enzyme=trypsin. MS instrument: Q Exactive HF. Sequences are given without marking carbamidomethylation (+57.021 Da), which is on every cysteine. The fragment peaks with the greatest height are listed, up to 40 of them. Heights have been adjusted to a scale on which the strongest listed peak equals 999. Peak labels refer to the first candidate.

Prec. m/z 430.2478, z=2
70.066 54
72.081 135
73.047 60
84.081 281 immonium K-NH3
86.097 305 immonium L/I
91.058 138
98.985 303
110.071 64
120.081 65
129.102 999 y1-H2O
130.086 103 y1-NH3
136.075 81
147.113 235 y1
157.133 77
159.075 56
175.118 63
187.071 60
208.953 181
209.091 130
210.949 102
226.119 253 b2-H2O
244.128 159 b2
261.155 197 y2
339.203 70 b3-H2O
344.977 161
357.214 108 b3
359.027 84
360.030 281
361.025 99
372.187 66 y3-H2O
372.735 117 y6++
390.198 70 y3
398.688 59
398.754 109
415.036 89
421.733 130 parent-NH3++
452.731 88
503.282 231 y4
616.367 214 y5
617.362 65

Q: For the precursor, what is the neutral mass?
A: Multiplying (m/z − 1.00728) by 2 gives a neutral mass of 858.481 Da.

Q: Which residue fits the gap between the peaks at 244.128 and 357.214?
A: The gap comes to 113.086. The residue that fits is leucine or isoleucine (L/I), residue mass 113.084.

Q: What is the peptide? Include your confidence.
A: DKLLENK, probability 0.99

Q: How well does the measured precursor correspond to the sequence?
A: Theory gives m/z 430.2478; the error is then 0.0 ppm.

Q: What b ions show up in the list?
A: b2 and b3.

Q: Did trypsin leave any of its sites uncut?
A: No cut occurred after K2, so the count is 1.

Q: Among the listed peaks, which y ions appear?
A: y1, y2, y3, y4, y5 and y6.